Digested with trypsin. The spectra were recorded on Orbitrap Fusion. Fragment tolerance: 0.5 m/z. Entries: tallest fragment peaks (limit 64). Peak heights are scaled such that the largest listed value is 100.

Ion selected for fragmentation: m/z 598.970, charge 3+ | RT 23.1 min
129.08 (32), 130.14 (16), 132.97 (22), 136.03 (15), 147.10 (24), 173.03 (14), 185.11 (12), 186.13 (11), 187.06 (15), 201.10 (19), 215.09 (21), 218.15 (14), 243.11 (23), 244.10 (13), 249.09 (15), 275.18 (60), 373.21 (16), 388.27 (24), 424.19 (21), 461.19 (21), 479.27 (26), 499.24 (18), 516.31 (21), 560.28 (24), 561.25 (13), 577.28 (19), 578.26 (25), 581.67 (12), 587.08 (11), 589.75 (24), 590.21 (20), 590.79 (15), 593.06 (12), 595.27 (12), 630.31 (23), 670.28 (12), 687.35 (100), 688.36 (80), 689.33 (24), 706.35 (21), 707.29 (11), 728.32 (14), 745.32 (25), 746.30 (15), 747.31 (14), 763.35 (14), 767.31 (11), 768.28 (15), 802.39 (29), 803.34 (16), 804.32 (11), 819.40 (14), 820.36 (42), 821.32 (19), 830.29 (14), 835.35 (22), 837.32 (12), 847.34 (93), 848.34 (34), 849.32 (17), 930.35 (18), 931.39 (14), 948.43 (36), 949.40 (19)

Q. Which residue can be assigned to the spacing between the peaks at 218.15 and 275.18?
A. Subtraction gives 57.03, which matches the residue mass of glycine (G) (57.02).

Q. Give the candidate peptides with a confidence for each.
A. ELVHVQGGQC(cam)GNQIGAK
Est. probability: 99%

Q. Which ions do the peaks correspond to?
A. 147.10 is y1, 218.15 is y2, 275.18 is y3, 388.27 is y4, 516.31 is y5, 630.31 is y6, 687.35 is y7, 847.34 is y8, 424.19 is y8^2, 243.11 is b2, 479.27 is b4, 578.26 is b5, 706.35 is b6, 763.35 is b7, 820.36 is b8, 948.43 is b9, 129.08 is y1-H2O, 201.10 is y2-NH3, 499.24 is y5-NH3, 670.28 is y7-NH3, 461.19 is b4-H2O, 560.28 is b5-H2O, 802.39 is b8-H2O, 215.09 is a2, 593.06 is precursor-H2O^3, 707.29 is b6 13C, 803.34 is b8-H2O 13C, 821.32 is b8 13C, 848.34 is y8 13C, 949.40 is b9 13C

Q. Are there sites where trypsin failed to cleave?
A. No, none.